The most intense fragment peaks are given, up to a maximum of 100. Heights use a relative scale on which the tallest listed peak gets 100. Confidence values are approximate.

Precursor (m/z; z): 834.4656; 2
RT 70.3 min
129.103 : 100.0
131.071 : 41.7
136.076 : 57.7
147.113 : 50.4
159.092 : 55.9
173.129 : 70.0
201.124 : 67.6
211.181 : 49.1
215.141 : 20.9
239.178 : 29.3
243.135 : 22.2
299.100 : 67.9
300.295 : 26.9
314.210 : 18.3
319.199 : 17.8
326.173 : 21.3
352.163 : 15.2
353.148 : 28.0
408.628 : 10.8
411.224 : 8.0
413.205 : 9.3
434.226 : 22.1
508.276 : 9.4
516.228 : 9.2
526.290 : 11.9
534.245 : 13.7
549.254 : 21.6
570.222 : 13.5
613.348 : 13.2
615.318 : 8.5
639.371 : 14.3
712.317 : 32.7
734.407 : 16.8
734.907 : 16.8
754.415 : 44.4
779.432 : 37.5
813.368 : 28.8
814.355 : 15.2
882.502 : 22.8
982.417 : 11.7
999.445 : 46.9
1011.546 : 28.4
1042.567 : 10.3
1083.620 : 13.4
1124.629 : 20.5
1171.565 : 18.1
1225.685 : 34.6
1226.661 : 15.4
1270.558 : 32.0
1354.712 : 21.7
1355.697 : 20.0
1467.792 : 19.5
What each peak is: y1 147.113, y6 754.415, y7 882.502, y8 1011.546, y9 1124.629, y10 1225.685, y10++ 613.348, y11 1354.712, y12 1467.792, y12++ 734.407, b2 201.124, b3 314.210, y1-H2O 129.103, b5-H2O 526.290, b6-H2O 639.371, a2 173.129, immonium Y 136.076, y12++ M+1 734.907
Peptide call: SIIETIEKPYSFIK
Conf.: 0.99
Alternative assignments: n/a
Mods: none | Formula: C79H126N16O23 | Precursor mass error: -0.9 ppm | Backbone bonds with an ion: 8 of 13 | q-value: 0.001 | From protein: Protein transport protein SEC22 (PF3D7_0320100, O97323) | Species: Plasmodium falciparum | Measured neutral mass: 1666.917 Da

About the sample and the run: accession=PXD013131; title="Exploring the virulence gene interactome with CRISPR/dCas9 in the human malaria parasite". Origin (species): Plasmodium falciparum 3D7. The sample: strain: 3D7. Digestion: trypsin. MS/MS on Q Exactive HF-X, fragmentation by HCD.